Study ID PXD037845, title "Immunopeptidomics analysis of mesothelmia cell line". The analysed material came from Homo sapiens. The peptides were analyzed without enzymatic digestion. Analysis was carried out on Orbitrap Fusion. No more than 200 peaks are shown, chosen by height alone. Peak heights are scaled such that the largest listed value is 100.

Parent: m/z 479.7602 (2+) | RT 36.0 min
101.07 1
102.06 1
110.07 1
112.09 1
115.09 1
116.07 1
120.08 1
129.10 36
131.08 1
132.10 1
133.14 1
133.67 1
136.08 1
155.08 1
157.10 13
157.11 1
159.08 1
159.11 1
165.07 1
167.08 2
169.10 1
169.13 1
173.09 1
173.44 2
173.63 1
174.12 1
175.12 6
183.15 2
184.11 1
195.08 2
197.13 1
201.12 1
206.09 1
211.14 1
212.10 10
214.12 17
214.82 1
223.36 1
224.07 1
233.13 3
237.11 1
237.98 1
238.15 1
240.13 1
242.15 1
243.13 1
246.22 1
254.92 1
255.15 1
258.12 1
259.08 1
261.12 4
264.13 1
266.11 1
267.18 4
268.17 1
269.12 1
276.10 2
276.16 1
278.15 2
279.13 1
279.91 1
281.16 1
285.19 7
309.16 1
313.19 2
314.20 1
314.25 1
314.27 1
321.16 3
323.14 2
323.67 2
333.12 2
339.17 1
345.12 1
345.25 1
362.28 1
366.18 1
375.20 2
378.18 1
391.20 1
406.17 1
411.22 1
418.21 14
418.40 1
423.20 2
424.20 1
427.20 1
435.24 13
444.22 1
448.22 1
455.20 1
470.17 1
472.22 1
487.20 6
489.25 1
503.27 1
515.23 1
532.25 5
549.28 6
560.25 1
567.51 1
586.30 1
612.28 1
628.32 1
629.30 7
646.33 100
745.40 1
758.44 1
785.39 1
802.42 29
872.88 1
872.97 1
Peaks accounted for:
m/z 112.09: imm. R-17
m/z 129.10: a2
m/z 136.08: imm. Y
m/z 157.10: b2
m/z 157.11: y1-18
m/z 169.13: internal VP-28
m/z 175.12: y1
m/z 184.11: internal PN-28
m/z 197.13: internal VP
m/z 212.10: internal PN
m/z 214.12: b3
m/z 233.13: internal PY-28
m/z 261.12: internal PY
m/z 285.19: a4
m/z 309.16: internal PNP
m/z 313.19: b4
m/z 321.16: y2-17
m/z 323.67: y5^2
m/z 418.21: y3-17
m/z 435.24: y3
m/z 472.22: internal PNPY
m/z 532.25: y4-17
m/z 549.28: y4
m/z 629.30: y5-17
m/z 646.33: y5
m/z 745.40: y6
m/z 785.39: y7-17
m/z 802.42: y7
Assignment: GVGVPNPYR - 0.99
Elemental formula: C43H67N13O12
Theoretical neutral mass: 957.5032 Da
Error: +2.7 ppm
Share of listed intensity explained: 80%
Bond coverage: 6 of 8
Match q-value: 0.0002
Protein's organism: Homo sapiens
Stretches of unproven order: G1-V2, P7-Y8